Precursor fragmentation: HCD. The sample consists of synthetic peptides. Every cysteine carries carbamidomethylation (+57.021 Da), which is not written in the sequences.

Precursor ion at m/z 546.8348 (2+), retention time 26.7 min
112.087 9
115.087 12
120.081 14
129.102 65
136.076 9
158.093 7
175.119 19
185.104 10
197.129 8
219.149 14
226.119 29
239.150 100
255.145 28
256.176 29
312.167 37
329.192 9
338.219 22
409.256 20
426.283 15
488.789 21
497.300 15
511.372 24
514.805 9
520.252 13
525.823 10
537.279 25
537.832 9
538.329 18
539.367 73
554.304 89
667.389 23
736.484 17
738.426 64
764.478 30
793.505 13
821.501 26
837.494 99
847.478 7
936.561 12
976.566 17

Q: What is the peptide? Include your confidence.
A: VRVALPQGPR (confident, 99%)

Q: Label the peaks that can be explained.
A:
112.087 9 imm. R-17
115.087 12 ?
120.081 14 ?
129.102 65 ?
136.076 9 ?
158.093 7 y1-17
175.119 19 y1
185.104 10 ?
197.129 8 ?
219.149 14 ?
226.119 29 PQ internal
239.150 100 b2-17
255.145 28 y2-17
256.176 29 b2
312.167 37 y3-17
329.192 9 y3
338.219 22 b3-17
409.256 20 b4-17
426.283 15 b4
488.789 21 y9-17^2
497.300 15 y9^2
511.372 24 a5
514.805 9 ?
520.252 13 ?
525.823 10 ?
537.279 25 y5-17
537.832 9 p-18^2
538.329 18 ?
539.367 73 b5
554.304 89 y5
667.389 23 y6
736.484 17 a7
738.426 64 y7
764.478 30 b7
793.505 13 a8
821.501 26 b8
837.494 99 y8
847.478 7 ?
936.561 12 ?
976.566 17 y9-17

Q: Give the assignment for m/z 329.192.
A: m/z 329.192 is labelled y3, which refers to the last 3 residues (GPR), charge 1+.

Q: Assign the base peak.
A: Peak at m/z 239.150, assigned b2-17: the first 2 residues (VR), charge 1+ after loss of ammonia.

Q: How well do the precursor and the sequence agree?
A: Calculation gives m/z 546.8355, hence an error of -1.2 ppm.